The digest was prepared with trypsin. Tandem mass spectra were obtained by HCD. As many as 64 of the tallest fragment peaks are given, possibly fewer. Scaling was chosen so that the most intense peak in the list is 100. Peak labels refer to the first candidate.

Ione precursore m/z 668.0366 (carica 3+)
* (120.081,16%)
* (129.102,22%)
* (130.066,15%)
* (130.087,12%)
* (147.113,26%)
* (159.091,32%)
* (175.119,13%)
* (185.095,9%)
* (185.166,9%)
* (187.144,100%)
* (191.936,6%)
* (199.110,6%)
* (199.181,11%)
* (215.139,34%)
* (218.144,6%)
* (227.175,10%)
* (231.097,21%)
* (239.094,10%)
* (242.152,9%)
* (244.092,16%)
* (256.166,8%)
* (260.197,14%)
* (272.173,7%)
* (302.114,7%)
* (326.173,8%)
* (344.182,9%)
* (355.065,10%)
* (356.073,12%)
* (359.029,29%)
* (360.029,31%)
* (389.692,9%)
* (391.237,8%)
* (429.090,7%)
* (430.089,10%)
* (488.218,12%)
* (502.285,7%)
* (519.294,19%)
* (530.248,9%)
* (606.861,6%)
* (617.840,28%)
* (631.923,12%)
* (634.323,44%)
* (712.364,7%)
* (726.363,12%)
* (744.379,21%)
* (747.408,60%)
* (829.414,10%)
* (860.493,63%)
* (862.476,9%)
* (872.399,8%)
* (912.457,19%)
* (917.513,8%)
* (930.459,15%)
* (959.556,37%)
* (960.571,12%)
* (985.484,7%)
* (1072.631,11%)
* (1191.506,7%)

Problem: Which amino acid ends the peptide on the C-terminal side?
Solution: K, that is, lysine.

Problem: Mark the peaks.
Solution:
147.113 → y1
260.197 → y2
391.237 → y3
519.294 → y4
634.323 → y5
747.408 → y6
860.493 → y7
959.556 → y8
215.139 → b2
744.379 → b7
930.459 → b8
129.102 → y1-18
130.087 → y1-17
726.363 → b7-18
187.144 → a2
199.181 → internal-LI-28
227.175 → internal-LI
231.097 → internal-TE
244.092 → internal-DQ
302.114 → internal-DW
326.173 → internal-ITE-18
344.182 → internal-ITE
488.218 → internal-IDQM
159.091 → imm W

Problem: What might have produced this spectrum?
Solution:
1. TITELADWLVLIDQMLK (98%)

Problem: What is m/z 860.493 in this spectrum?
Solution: Identity of m/z 860.493: y7 - the last 7 residues (LIDQMLK), charge 1+.